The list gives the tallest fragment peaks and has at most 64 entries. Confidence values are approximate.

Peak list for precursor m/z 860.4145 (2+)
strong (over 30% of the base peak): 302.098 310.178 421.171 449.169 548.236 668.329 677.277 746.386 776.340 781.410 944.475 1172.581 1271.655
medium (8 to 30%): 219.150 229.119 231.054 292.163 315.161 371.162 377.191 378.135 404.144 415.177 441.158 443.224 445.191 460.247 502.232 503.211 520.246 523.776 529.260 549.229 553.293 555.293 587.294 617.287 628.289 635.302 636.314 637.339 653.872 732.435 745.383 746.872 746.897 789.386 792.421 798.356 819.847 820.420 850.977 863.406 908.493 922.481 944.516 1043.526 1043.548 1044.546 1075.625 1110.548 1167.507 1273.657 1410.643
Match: N[Deamidated]DAFVEVYLDKDYK (99%)
Mass error: +6.1 ppm; Bonds covered: 10 of 13; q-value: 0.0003; Order not shown by the fragments: N1-D2, K11-D12, Y13-K14
Ion assignments:
internal-VE 229.119
b3 302.098
y2 310.178
a4 421.171
b4 449.169
b5 548.236
y4 553.293
y5 668.329
b6 677.277
y12++ 745.383
b7 776.340
y6 781.410
y7 944.475
y8 1043.548
y8 isotope 1044.546
b10 1167.507
y9 1172.581
y10 1271.655
b12 1410.643

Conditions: The sample material stems from Adineta vaga. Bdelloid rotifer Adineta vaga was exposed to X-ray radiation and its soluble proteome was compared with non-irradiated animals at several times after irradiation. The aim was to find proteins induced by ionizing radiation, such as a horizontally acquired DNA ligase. Conditions of this sample: material: whole animal soluble protein extract. The sample was digested using trypsin. Data were collected on timsTOF Pro.